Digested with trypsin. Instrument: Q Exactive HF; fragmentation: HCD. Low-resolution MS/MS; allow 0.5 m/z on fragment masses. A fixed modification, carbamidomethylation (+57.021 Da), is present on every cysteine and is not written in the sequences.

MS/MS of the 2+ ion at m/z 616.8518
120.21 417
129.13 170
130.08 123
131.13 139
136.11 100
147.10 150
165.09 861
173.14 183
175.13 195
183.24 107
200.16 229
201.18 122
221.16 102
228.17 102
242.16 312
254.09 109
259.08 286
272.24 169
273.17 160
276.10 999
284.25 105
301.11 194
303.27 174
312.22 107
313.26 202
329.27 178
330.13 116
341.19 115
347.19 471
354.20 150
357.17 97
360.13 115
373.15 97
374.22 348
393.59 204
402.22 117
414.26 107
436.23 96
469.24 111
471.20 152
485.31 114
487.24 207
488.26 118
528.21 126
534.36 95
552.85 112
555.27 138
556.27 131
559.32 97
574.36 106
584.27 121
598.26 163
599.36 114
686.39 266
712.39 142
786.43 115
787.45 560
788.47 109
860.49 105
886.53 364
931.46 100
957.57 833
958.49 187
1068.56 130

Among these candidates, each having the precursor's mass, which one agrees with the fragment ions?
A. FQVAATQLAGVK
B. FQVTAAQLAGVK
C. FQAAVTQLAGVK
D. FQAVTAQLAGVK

FQAVTAQLAGVK, choice D.

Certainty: 99%
Annotated peaks: 147.10 is y_1, 303.27 is y_3, 374.22 is y_4, 487.24 is y_5, 686.39 is y_7, 787.45 is y_8, 886.53 is y_9, 957.57 is y_10, 276.10 is b_2, 347.19 is b_3, 129.13 is y_1-H2O, 228.17 is y_2-H2O, 357.17 is y_4-NH3, 469.24 is y_5-H2O, 259.08 is b_2-NH3, 1068.56 is b_11-H2O or y_11-NH3, 788.47 is y_8 isotope, 958.49 is y_10 isotope